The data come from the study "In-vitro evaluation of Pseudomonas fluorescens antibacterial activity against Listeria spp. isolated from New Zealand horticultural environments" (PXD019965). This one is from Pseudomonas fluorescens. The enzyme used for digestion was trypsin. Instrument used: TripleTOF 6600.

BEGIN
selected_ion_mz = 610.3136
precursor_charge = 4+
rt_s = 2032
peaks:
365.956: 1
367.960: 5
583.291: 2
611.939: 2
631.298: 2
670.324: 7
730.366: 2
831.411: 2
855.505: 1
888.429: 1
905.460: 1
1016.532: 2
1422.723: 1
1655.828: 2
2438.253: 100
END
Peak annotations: y5 (583.291), b5 (631.298), y6 (670.324), b6 (730.366), b7 (831.411), b8 (888.429), b9 (1016.532), y14 (1422.723), b16 (1655.828)
Likeliest peptide: SRVC[+57.0215]QVTGKGPVTGNNISHANNK - 90%
Modified residues: carbamidomethylation on C4; Calculated monoisotopic mass: 2437.2244 Da; Share of listed intensity explained: 17%; Cleavages seen: 8 of 22; Protein match: Large ribosomal subunit protein bL28 (rpmB, Q3K4N0); Precursor neutral mass: 2437.225 Da; Stretches of unproven order: S1-Q5, G10-N16, H19-K23